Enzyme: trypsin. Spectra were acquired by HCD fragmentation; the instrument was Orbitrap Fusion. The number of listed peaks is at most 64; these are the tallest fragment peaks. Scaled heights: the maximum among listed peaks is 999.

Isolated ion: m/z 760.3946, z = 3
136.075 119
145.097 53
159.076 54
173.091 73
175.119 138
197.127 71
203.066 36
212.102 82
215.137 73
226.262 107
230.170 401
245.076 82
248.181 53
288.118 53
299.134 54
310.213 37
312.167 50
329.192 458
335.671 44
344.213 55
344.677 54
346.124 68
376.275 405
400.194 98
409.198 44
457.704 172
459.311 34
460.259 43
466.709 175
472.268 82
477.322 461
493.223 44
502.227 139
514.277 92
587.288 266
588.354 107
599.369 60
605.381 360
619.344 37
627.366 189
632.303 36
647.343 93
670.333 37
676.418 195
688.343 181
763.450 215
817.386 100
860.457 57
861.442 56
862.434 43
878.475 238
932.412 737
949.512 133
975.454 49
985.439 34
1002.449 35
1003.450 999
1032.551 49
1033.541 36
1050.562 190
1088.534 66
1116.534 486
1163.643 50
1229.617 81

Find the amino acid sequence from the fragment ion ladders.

The 3+ precursor at m/z 760.3946 corresponds to a neutral mass of 2278.162 Da.

The y-ion series, read from the C-terminus, with a start of 19.018 (water plus a proton):
y1 376.275: +357.257 = K(+229.16)
y2 477.322: +101.047 = T
y3 605.381: +128.059 = Q
y4 676.418: +71.037 = A
y5 763.450: +87.032 = S
y6 878.475: +115.025 = D
y7 949.512: +71.037 = A
y8 1050.562: +101.050 = T
y9 1163.643: +113.081 = L/I
Subtract the last y ion from the whole peptide (MH+): 1115.53 = an unread stretch

b ladder as read from the N-terminus, with a proton (1.007) as the base:
b1 344.213: +343.206 = N with the terminal +229.16
b2 472.268: +128.055 = Q
b4 688.343: +216.075 = a gap that could be D + T, or E + S
b5 817.386: +129.043 = E
b6 932.412: +115.026 = D
b7 1003.450: +71.038 = A
b8 1116.534: +113.084 = L/I
b9 1229.617: +113.083 = L/I

From these steps alone: (+229.16)-NQ<gap 216.075>EDALLTADSAQTK(+229.16). L is written for L/I.

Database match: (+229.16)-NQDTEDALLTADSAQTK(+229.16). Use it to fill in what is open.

DT accounts for the 216.075 gap (calc. 216.075).
The peptide's calculated mass is 2278.169 Da.

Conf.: very strong, 99%
Fragment assignments: 376.275 y1, 477.322 y2, 605.381 y3, 676.418 y4, 763.450 y5, 878.475 y6, 949.512 y7, 1050.562 y8, 1163.643 y9, 344.213 b1, 472.268 b2, 688.343 b4, 817.386 b5, 932.412 b6, 1003.450 b7, 1116.534 b8, 1229.617 b9, 459.311 y2-H2O, 588.354 y3-NH3, 860.457 y6-H2O, 861.442 y6-NH3, 1032.551 y8-H2O, 1033.541 y8-NH3, 670.333 b4-H2O, 985.439 b7-H2O, 975.454 a7, 1088.534 a8, 145.097 TA-CO internal, 159.076 SA internal, 173.091 TA internal, 197.127 LT-H2O internal, 203.066 DS internal, 215.137 LT internal, 245.076 ED internal, 288.118 TAD internal, 346.124 DTE internal, 230.170 cleaved tag